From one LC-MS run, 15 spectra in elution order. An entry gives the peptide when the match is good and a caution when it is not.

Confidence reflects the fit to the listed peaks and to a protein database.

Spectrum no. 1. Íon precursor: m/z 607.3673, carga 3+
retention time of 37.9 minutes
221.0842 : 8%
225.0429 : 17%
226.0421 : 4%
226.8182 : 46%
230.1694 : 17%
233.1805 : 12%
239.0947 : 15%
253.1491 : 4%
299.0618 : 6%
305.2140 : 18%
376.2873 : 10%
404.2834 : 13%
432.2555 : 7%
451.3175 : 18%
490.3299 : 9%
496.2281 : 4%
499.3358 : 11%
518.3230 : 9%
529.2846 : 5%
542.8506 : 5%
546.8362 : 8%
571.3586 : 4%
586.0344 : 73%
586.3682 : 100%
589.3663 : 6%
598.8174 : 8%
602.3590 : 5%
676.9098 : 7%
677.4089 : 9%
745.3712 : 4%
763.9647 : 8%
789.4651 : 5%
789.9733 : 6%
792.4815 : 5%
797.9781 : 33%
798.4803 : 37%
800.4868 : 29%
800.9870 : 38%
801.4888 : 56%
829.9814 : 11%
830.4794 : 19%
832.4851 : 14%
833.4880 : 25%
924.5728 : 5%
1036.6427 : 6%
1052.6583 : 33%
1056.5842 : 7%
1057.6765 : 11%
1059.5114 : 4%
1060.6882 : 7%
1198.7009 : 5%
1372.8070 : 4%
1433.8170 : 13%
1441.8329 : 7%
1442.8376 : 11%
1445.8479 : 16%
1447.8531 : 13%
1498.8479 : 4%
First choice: (tmtpro)-VNAM(ox)SGGK(tmtpro)K(tmtpro) (highly likely, 90%)
Calculated monoisotopic mass: 1819.0807 Da
Protein: ATP-dependent Clp protease ATP-binding subunit ClpX (clpX, Q6MH12)
What each peak is: 451.3175 = y1, 499.3358 = y4++, 542.8506 = y5++, 404.2834 = b1, 518.3230 = b2, 589.3663 = b3, 571.3586 = b3-H2O, 376.2873 = a1, 490.3299 = a2, 586.0344 = precursor-CH4SO+++, 305.2140 = cleaved tag, 586.3682 = precursor-CH4SO+++ isotope

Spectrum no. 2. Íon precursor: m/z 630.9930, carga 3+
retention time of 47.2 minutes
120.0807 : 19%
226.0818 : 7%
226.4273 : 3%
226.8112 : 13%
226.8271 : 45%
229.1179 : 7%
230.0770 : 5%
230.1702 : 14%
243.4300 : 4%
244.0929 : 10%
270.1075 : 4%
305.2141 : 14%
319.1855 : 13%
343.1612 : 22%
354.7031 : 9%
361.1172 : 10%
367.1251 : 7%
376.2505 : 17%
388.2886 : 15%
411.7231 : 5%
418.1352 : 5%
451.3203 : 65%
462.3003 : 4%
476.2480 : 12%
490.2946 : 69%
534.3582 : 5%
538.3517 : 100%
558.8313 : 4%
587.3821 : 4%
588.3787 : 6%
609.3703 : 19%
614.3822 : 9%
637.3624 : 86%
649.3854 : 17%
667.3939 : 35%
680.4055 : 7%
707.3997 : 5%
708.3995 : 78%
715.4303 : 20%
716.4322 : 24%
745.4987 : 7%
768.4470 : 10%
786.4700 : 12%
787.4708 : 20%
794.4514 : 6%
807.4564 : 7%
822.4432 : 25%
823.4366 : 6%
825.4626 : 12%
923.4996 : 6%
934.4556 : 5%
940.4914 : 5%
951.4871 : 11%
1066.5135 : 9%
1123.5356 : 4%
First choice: (tmtpro)-ANFANEDGTESK(tmtpro) (almost certain, 99%)
Calculated monoisotopic mass: 1889.9616 Da
Protein: EcxA zinc-binding domain-containing protein (Bd3137, Q6MIL8)
What each peak is: 451.3203 = y1, 538.3517 = y2, 667.3939 = y3, 768.4470 = y4, 825.4626 = y5, 940.4914 = y6, 376.2505 = b1, 490.2946 = b2, 637.3624 = b3, 708.3995 = b4, 822.4432 = b5, 951.4871 = b6, 1066.5135 = b7, 1123.5356 = b8, 649.3854 = y3-H2O, 807.4564 = y5-H2O, 934.4556 = b6-NH3, 462.3003 = a2, 609.3703 = a3, 680.4055 = a4, 794.4514 = a5, 226.0818 = int NE-H2O, 244.0929 = int NE, 120.0807 = immonium F, 305.2141 = cleaved tag

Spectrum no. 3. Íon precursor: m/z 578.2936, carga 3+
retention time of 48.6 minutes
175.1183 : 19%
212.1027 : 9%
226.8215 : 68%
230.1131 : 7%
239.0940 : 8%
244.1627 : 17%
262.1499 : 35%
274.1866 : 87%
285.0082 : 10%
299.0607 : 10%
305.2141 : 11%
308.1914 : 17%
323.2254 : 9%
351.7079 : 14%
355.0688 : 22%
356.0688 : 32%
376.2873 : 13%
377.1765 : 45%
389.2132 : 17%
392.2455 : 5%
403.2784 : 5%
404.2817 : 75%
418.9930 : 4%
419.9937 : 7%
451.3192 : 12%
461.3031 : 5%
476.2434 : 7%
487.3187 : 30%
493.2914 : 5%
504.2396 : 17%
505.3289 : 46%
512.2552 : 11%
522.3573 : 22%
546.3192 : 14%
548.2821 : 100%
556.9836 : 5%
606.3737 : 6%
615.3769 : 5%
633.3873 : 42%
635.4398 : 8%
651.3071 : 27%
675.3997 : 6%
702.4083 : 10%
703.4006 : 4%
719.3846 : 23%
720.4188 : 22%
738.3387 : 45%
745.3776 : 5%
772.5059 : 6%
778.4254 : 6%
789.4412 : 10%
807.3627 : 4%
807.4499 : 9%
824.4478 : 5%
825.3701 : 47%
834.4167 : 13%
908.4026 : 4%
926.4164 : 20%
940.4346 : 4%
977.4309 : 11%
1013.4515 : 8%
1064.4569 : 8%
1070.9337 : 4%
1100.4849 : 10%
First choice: (tmtpro)-VTQSSTSSFDDVR (almost certain, 99%)
Calculated monoisotopic mass: 1731.8600 Da
Protein: Outer membrane protein beta-barrel domain-containing protein (Bd1558, Q6MMR4)
What each peak is: 175.1183 = y1, 274.1866 = y2, 389.2132 = y3, 504.2396 = y4, 651.3071 = y5, 738.3387 = y6, 825.3701 = y7, 926.4164 = y8, 1013.4515 = y9, 1100.4849 = y10, 404.2817 = b1, 505.3289 = b2, 633.3873 = b3, 720.4188 = b4, 807.4499 = b5, 807.3627 = y7-H2O, 908.4026 = y8-H2O, 487.3187 = b2-H2O, 615.3769 = b3-H2O, 702.4083 = b4-H2O, 789.4412 = b5-H2O, 376.2873 = a1, 212.1027 = int TQ-H2O, 230.1131 = int TQ, 305.2141 = cleaved tag

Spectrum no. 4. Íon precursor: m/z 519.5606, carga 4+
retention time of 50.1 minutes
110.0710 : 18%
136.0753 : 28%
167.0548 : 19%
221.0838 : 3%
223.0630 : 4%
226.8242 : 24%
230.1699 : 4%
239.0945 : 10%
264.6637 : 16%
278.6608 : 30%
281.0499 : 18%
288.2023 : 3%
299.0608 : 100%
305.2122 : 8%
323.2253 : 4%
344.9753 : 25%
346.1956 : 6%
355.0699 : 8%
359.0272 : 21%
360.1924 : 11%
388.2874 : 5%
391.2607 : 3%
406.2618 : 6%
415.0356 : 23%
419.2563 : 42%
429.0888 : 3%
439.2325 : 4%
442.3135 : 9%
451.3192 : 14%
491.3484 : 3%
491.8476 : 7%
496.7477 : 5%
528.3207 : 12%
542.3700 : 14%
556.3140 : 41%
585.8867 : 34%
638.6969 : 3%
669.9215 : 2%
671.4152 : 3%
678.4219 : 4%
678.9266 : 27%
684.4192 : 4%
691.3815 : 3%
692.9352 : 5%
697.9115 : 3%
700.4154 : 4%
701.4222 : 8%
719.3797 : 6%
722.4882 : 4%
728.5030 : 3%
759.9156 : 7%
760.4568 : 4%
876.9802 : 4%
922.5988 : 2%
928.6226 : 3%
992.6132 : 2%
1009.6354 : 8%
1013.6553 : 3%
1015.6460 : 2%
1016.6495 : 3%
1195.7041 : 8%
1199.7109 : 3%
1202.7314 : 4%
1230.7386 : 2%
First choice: (tmtpro)-NHYWSTVK(tmtpro)K(tmtpro) (almost certain, 99%)
Calculated monoisotopic mass: 2074.2145 Da
Protein: Similar to cell wall-associated protein wapA (Bd0109, Q6MRH5)
What each peak is: 451.3192 = y1, 442.3135 = y2++, 491.8476 = y3++, 542.3700 = y4++, 585.8867 = y5++, 678.9266 = y6++, 760.4568 = y7++, 419.2563 = b1, 556.3140 = b2, 278.6608 = b2++, 719.3797 = b3, 360.1924 = b3++, 496.7477 = b5++, 669.9215 = y6-H2O++, 391.2607 = a1, 528.3207 = a2, 691.3815 = a3, 110.0710 = immonium H, 136.0753 = immonium Y, 305.2122 = cleaved tag

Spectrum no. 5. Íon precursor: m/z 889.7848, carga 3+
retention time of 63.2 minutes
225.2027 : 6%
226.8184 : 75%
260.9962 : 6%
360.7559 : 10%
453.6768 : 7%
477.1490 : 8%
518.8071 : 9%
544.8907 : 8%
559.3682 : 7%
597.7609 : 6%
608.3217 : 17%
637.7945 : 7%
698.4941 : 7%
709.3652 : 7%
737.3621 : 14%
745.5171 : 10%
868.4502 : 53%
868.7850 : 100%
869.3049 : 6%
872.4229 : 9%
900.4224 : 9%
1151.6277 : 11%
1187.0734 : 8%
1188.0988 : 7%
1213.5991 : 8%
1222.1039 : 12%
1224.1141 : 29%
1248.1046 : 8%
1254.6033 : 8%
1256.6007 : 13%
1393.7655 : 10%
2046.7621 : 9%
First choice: (tmtpro)-TSDEYM(ox)QVLEDNSDK(tmtpro)LR (highly likely, 90%)
Calculated monoisotopic mass: 2666.3355 Da
Protein: Lipoprotein (Bd3129, Q6MIM5)
What each peak is: 360.7559 = y3++, 518.8071 = y6++, 1151.6277 = y7, 1393.7655 = y9, 608.3217 = b3, 737.3621 = b4, 900.4224 = b5, 709.3652 = a4, 868.4502 = precursor-CH4SO+++, 868.7850 = precursor-CH4SO+++ isotope

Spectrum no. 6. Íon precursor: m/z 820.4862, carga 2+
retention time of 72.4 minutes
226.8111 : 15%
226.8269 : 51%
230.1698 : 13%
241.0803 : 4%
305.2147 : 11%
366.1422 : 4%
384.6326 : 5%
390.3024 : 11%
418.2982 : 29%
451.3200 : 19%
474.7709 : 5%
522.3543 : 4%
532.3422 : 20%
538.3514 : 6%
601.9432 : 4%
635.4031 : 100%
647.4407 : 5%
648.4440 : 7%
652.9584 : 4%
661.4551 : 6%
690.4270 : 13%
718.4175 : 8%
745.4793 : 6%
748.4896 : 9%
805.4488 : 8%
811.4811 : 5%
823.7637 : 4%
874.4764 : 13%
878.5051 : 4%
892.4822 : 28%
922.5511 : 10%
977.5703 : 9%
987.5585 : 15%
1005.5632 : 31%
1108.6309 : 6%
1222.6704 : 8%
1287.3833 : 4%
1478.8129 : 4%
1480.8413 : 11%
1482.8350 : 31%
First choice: (tmtpro)-INWSSIPSK(tmtpro) (almost certain, 99%)
Calculated monoisotopic mass: 1638.9590 Da
Protein: DUF4476 domain-containing protein (Bd0078, Q6MRK0)
What each peak is: 451.3200 = y1, 538.3514 = y2, 635.4031 = y3, 748.4896 = y4, 922.5511 = y6, 1108.6309 = y7, 1222.6704 = y8, 418.2982 = b1, 532.3422 = b2, 718.4175 = b3, 805.4488 = b4, 892.4822 = b5, 1005.5632 = b6, 874.4764 = b5-H2O, 987.5585 = b6-H2O, 390.3024 = a1, 690.4270 = a3, 977.5703 = a6, 811.4811 = precursor-H2O++, 305.2147 = cleaved tag

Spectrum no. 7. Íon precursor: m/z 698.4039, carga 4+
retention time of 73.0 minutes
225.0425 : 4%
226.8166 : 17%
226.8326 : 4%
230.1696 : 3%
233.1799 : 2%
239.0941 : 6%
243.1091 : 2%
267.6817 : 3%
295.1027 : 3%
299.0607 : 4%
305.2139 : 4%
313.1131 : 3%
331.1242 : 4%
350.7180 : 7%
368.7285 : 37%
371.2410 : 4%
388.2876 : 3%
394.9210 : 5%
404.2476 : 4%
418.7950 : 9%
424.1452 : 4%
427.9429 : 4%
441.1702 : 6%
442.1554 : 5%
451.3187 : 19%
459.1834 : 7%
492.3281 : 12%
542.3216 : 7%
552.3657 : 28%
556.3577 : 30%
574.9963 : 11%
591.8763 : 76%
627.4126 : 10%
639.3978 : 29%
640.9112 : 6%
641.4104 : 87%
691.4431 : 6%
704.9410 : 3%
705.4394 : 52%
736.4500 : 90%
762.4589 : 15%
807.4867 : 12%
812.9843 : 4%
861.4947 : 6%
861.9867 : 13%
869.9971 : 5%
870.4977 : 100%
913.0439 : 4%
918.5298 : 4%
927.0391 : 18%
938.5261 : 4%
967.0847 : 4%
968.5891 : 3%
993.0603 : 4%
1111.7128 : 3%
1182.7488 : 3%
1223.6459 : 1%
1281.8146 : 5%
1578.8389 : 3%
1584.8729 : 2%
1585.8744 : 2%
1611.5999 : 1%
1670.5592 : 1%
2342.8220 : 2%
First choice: (tmtpro)-K(tmtpro)VFQAVQNTDLMAPSTK(tmtpro) (almost certain, 99%)
Calculated monoisotopic mass: 2789.5931 Da
Protein: Type 2 DNA topoisomerase 6 subunit B (top6B, Q6MJB6)
What each peak is: 451.3187 = y1, 552.3657 = y2, 639.3978 = y3, 736.4500 = y4, 368.7285 = y4++, 807.4867 = y5, 404.2476 = y5++, 938.5261 = y6, 418.7950 = b2++, 492.3281 = b3++, 1111.7128 = b4, 556.3577 = b4++, 1182.7488 = b5, 591.8763 = b5++, 1281.8146 = b6, 641.4104 = b6++, 705.4394 = b7++, 762.4589 = b8++, 812.9843 = b9++, 870.4977 = b10++, 927.0391 = b11++, 267.6817 = y2-H2O++, 861.4947 = b10-H2O++, 861.9867 = b10-NH3++, 918.5298 = b11-NH3++, 243.1091 = int QN, 313.1131 = int NTD-H2O, 331.1242 = int NTD, 459.1834 = int QNTD, 305.2139 = cleaved tag

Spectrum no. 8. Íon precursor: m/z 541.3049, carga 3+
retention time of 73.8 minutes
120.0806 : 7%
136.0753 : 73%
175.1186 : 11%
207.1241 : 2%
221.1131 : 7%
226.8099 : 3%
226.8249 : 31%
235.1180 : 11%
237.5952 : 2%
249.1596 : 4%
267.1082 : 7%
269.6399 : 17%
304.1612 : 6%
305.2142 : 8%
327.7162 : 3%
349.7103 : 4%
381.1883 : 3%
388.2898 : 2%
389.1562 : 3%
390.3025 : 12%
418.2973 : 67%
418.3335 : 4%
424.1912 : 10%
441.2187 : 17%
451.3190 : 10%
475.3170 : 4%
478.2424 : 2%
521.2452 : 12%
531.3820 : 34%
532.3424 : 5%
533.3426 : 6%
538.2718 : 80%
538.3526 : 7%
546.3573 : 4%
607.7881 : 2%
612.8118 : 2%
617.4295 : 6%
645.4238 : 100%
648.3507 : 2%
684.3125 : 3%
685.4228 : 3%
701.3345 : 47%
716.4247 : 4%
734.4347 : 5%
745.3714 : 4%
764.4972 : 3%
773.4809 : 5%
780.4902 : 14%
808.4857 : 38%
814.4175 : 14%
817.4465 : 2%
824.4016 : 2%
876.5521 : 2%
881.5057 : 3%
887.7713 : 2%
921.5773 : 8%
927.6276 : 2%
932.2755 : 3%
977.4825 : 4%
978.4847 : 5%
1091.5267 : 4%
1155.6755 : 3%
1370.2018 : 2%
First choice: (tmtpro)-LINYLYPHER (almost certain, 99%)
Calculated monoisotopic mass: 1620.8949 Da
Protein: Endonuclease/exonuclease/phosphatase domain-containing protein (Bd2555, Q6MK57)
What each peak is: 175.1186 = y1, 304.1612 = y2, 441.2187 = y3, 221.1131 = y3++, 538.2718 = y4, 269.6399 = y4++, 701.3345 = y5, 814.4175 = y6, 977.4825 = y7, 1091.5267 = y8, 418.2973 = b1, 531.3820 = b2, 645.4238 = b3, 808.4857 = b4, 921.5773 = b5, 424.1912 = y3-NH3, 521.2452 = y4-NH3, 684.3125 = y5-NH3, 390.3025 = a1, 617.4295 = a3, 780.4902 = a4, 207.1241 = int PH-CO, 235.1180 = int PH, 267.1082 = int HE, 136.0753 = immonium Y, 305.2142 = cleaved tag

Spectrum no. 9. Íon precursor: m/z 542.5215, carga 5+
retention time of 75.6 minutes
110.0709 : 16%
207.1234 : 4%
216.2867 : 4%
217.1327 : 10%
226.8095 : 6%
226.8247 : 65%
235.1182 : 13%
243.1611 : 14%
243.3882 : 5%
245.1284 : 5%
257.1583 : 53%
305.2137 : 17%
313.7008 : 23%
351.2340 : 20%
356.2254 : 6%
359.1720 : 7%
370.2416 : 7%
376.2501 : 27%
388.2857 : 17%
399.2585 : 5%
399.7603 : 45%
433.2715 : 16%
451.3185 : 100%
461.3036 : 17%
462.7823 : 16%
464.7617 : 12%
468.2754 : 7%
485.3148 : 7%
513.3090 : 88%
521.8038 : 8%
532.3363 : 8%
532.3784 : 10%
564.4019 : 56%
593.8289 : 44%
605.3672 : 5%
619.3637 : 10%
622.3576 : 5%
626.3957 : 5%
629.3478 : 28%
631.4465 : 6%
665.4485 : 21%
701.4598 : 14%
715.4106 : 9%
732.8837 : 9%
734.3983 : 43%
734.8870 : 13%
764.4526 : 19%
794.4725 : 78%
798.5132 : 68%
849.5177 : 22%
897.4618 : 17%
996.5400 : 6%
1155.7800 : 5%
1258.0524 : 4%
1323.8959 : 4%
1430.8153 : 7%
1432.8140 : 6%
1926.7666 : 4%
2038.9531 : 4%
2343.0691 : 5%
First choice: (tmtpro)-AGVSDYVVK(tmtpro)PFNSATLK(tmtpro) (almost certain, 99%)
Calculated monoisotopic mass: 2707.5730 Da
Protein: Chemotaxis protein CheY (cheY, Q6MM23)
What each peak is: 451.3185 = y1, 564.4019 = y2, 665.4485 = y3, 376.2501 = b1, 433.2715 = b2, 532.3363 = b3, 734.3983 = b5, 897.4618 = b6, 764.4526 = b9++, 359.1720 = int PFN, 631.4465 = int VVK(tmtpro), 305.2137 = cleaved tag

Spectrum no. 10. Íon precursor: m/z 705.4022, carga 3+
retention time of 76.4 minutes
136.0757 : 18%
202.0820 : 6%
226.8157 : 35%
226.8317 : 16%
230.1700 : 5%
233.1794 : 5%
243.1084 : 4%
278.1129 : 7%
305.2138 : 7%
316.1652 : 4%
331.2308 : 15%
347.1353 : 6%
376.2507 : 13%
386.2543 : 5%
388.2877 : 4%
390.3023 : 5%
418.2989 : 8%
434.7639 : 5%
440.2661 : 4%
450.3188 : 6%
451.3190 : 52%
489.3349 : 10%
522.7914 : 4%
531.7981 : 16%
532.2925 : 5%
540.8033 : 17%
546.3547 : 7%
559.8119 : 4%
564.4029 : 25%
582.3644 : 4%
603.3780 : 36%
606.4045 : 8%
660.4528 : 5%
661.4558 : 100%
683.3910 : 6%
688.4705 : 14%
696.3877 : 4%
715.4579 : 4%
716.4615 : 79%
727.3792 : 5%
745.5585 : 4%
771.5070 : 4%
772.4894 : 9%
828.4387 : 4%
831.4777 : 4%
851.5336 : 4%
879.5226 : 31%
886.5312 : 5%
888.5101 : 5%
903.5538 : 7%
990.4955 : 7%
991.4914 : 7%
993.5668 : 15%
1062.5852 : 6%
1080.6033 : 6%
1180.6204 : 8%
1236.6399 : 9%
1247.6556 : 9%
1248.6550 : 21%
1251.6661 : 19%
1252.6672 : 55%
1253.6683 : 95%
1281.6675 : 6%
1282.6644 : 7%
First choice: (tmtpro)-ALGGLYNSMNQPLK(tmtpro) (almost certain, 99%)
Calculated monoisotopic mass: 2113.1851 Da
Protein: diguanylate cyclase (Bd3766, Q6MGZ9)
What each peak is: 451.3190 = y1, 564.4029 = y2, 661.4558 = y3, 331.2308 = y3++, 903.5538 = y5, 376.2507 = b1, 489.3349 = b2, 546.3547 = b3, 603.3780 = b4, 716.4615 = b5, 879.5226 = b6, 993.5668 = b7, 1080.6033 = b8, 771.5070 = y4-H2O, 772.4894 = y4-NH3, 886.5312 = y5-NH3, 1062.5852 = b8-H2O, 688.4705 = a5, 851.5336 = a6, 202.0820 = int NS, 243.1084 = int NQ, 278.1129 = int YN, 136.0757 = immonium Y, 305.2138 = cleaved tag

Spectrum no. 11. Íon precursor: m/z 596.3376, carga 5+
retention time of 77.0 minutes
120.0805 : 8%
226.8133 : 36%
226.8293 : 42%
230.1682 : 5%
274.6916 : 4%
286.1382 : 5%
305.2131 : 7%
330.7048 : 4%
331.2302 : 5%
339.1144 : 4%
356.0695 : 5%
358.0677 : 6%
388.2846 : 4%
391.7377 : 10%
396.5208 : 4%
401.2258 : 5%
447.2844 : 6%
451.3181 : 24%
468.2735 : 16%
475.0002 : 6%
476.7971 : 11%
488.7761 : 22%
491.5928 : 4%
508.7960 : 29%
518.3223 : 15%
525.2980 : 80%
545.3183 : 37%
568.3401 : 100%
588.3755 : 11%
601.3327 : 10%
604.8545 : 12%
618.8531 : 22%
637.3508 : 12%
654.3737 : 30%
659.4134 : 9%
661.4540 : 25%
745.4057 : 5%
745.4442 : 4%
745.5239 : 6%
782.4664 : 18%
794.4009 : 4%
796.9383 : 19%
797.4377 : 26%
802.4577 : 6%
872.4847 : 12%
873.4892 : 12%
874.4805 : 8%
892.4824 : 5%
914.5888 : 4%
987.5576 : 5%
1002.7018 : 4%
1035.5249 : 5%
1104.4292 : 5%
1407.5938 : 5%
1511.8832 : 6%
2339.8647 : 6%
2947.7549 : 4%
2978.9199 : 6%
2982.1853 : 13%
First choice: (tmtpro)-RTNVSNIFAIGDIAGQPM(ox)LAHK(tmtpro) (highly likely, 90%)
Calculated monoisotopic mass: 2976.6464 Da
Protein: Dihydrolipoyl dehydrogenase (pdhD, Q6MPR7)
What each peak is: 451.3181 = y1, 588.3755 = y2, 659.4134 = y3, 508.7960 = y6++, 601.3327 = y8++, 401.2258 = y8+++, 488.7761 = b6++, 545.3183 = b7++, 618.8531 = b8++, 654.3737 = b9++, 796.9383 = b12++, 476.7971 = y6-CH4SO++, 286.1382 = int IGD, 120.0805 = immonium F, 305.2131 = cleaved tag, 797.4377 = b12++ isotope

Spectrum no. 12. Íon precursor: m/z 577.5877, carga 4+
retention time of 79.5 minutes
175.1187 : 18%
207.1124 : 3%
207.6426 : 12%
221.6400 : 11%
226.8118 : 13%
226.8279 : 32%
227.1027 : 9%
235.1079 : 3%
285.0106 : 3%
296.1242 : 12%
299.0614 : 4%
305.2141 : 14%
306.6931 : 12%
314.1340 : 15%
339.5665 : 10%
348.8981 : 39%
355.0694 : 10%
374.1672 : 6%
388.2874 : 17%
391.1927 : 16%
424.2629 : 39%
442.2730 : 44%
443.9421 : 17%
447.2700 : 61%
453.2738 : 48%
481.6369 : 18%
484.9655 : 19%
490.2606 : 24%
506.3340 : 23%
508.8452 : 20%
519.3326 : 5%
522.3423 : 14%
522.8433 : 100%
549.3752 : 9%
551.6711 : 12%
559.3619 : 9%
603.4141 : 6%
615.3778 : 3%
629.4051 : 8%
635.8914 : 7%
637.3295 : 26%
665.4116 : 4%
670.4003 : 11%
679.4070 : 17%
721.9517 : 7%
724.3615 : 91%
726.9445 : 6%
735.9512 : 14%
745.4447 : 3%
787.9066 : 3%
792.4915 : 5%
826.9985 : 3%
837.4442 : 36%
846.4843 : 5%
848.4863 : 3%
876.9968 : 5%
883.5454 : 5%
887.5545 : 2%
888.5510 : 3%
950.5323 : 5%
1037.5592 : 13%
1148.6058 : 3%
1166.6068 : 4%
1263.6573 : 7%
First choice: (tmtpro)-HLGK(tmtpro)PESLLSFVTDR (almost certain, 99%)
Calculated monoisotopic mass: 2306.3244 Da
Protein: dTDP-glucose 4,6-dehydratase (rmlB, Q6MLY4)
What each peak is: 175.1187 = y1, 391.1927 = y3, 490.2606 = y4, 637.3295 = y5, 724.3615 = y6, 837.4442 = y7, 950.5323 = y8, 1037.5592 = y9, 1166.6068 = y10, 1263.6573 = y11, 848.4863 = y12++, 876.9968 = y13++, 442.2730 = b1, 221.6400 = b1++, 306.6931 = b3++, 522.8433 = b4++, 348.8981 = b4+++, 635.8914 = b6++, 424.2629 = b6+++, 679.4070 = b7++, 453.2738 = b7+++, 735.9512 = b8++, 792.4915 = b9++, 374.1672 = y3-NH3, 670.4003 = b7-H2O++, 726.9445 = b8-H2O++, 826.9985 = b10-H2O++, 207.1124 = int SF-CO, 227.1027 = int PE, 235.1079 = int SF, 296.1242 = int PES-H2O, 314.1340 = int PES, 603.4141 = int LGK(tmtpro), 305.2141 = cleaved tag

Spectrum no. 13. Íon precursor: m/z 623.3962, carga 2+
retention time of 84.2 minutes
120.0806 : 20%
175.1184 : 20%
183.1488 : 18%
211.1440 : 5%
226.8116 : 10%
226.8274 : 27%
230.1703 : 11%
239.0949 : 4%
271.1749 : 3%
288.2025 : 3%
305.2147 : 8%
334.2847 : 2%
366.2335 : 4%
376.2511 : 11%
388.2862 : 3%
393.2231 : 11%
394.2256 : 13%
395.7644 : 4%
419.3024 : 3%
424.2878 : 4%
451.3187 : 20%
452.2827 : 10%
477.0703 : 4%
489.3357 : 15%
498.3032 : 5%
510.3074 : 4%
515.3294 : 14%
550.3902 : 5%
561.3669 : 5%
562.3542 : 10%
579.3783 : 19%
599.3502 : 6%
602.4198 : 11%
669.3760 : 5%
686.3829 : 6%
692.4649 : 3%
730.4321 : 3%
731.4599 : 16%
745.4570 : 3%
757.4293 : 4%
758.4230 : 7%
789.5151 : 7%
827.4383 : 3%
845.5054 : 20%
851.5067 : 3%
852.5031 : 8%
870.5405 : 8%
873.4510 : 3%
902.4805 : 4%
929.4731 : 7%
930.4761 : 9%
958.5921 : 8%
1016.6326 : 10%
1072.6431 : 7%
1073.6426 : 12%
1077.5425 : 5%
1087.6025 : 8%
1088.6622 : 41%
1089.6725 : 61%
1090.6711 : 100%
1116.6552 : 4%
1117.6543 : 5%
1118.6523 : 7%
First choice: (tmtpro)-AIIENLLR (about even, 50%); else (tmtpro)-AILENILR (about even, 50%)
I/L variants: identical fragment masses.
What each peak is (top candidate): 175.1184 = y1, 288.2025 = y2, 515.3294 = y4, 870.5405 = y7, 376.2511 = b1, 489.3357 = b2, 602.4198 = b3, 731.4599 = b4, 845.5054 = b5, 958.5921 = b6, 271.1749 = y2-NH3, 498.3032 = y4-NH3, 305.2147 = cleaved tag

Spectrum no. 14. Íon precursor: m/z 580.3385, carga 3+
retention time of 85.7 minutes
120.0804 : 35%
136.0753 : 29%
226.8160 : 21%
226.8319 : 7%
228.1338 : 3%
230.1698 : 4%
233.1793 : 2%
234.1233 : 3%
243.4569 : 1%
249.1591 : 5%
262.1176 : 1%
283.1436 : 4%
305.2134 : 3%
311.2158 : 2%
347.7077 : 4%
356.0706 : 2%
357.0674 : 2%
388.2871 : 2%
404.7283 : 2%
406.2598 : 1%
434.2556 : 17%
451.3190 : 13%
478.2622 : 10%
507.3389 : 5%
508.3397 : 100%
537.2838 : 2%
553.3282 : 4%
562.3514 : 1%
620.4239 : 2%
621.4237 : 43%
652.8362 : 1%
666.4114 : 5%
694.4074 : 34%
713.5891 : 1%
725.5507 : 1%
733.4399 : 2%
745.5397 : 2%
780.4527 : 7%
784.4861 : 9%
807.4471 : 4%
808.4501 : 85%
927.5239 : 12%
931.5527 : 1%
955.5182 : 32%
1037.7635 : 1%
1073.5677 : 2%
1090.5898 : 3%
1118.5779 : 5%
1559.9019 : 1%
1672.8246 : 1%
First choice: (tmtpro)-EFINFYIGK(tmtpro) (almost certain, 99%)
Calculated monoisotopic mass: 1737.9951 Da
Protein: Phosphate-binding protein (pstS, Q6MMH3)
What each peak is: 451.3190 = y1, 508.3397 = y2, 621.4237 = y3, 311.2158 = y3++, 784.4861 = y4, 931.5527 = y5, 434.2556 = b1, 694.4074 = b3, 808.4501 = b4, 955.5182 = b5, 1118.5779 = b6, 406.2598 = a1, 553.3282 = a2, 666.4114 = a3, 780.4527 = a4, 927.5239 = a5, 1090.5898 = a6, 228.1338 = int IN, 234.1233 = int NF-CO, 262.1176 = int NF, 120.0804 = immonium F, 136.0753 = immonium Y, 305.2134 = cleaved tag

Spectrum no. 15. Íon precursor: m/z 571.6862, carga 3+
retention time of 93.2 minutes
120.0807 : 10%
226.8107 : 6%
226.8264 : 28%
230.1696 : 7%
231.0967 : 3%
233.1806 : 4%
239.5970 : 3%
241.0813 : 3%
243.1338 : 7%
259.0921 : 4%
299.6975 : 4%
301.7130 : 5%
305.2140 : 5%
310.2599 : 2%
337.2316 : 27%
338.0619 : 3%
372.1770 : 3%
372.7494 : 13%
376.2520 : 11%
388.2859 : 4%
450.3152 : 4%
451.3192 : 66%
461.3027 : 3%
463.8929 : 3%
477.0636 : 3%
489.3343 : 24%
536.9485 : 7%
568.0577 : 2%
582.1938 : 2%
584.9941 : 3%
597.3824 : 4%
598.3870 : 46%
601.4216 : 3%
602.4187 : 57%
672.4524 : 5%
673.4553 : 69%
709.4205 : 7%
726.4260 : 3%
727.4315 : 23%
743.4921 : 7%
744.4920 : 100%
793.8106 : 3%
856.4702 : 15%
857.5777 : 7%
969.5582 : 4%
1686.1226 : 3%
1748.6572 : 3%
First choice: (tmtpro)-ALLAALEEFK(tmtpro) (almost certain, 99%)
Calculated monoisotopic mass: 1712.0370 Da
Protein: ATP synthase subunit alpha (atpA, Q6MGM5)
What each peak is: 451.3192 = y1, 598.3870 = y2, 299.6975 = y2++, 727.4315 = y3, 856.4702 = y4, 969.5582 = y5, 376.2520 = b1, 489.3343 = b2, 602.4187 = b3, 673.4553 = b4, 744.4920 = b5, 857.5777 = b6, 709.4205 = y3-H2O, 231.0967 = int EE-CO, 241.0813 = int EE-H2O, 243.1338 = int LE, 259.0921 = int EE, 372.1770 = int LEE, 120.0807 = immonium F, 305.2140 = cleaved tag

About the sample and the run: Biological source: Bdellovibrio bacteriovorus HD100. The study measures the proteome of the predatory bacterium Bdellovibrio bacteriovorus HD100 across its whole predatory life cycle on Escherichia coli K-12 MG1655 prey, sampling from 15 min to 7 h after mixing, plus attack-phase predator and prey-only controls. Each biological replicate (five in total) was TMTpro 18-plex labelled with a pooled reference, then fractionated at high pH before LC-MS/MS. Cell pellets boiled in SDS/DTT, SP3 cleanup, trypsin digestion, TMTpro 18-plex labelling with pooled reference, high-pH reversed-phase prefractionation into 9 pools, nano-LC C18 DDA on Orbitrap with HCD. Sample details: strain: HD100 and K-12 MG1655; material: cell pellet; genotype: wild type; medium: Ca/HEPES buffer. The sample was digested using trypsin. The instrument was Orbitrap Fusion Lumos.